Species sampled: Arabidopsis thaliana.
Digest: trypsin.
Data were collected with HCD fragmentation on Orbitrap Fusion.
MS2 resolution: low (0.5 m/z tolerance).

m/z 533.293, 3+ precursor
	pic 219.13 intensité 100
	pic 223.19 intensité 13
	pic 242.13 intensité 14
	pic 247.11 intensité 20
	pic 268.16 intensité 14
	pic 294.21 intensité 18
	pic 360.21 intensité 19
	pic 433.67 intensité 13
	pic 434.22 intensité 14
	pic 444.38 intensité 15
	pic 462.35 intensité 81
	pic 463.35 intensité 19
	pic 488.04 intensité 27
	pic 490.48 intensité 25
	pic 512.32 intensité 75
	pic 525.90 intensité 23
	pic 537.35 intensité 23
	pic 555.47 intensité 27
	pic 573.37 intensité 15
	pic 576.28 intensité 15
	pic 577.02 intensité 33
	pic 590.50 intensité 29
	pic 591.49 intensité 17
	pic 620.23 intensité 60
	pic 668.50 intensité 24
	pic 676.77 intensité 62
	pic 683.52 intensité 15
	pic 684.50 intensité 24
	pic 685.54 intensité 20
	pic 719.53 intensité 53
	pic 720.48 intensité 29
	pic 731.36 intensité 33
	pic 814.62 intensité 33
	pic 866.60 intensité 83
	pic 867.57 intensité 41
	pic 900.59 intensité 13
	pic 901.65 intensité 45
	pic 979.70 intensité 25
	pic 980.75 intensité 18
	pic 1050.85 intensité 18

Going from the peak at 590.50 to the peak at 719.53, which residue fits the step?
The match is glutamate (E): gap 129.03, residue mass 129.04.

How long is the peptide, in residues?
Its length is 14 residues.

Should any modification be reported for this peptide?
Yes. The peptide carries the following: oxidation on M1.

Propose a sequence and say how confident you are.
M(+15.99)VLSTALFEKPAFK
Chance of being right: 99%
Runners-up: none in contention

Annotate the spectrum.
mz,ion
219.13,a2
247.11,b2
294.21,y2
360.21,b3
434.22,y7++
444.38,y4-H2O
462.35,y4
463.35,y4 M+1
490.48,y8++
525.90,y9++
573.37,y5-NH3
576.28,y10++
590.50,y5
620.23,y11++
676.77,y12++
719.53,y6
720.48,y6 M+1
866.60,y7
867.57,y7 M+1
979.70,y8
980.75,y8 M+1
1050.85,y9

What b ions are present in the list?
b2 and b3.

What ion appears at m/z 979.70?
That peak, m/z 979.70, is y8: the last 8 residues (LFEKPAFK), charge 1+.

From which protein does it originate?
Isoleucine--tRNA ligase, cytoplasmic (At4g10320, F4JLM5), residues 604 to 617; the same sequence is also encoded elsewhere (other genes: 4).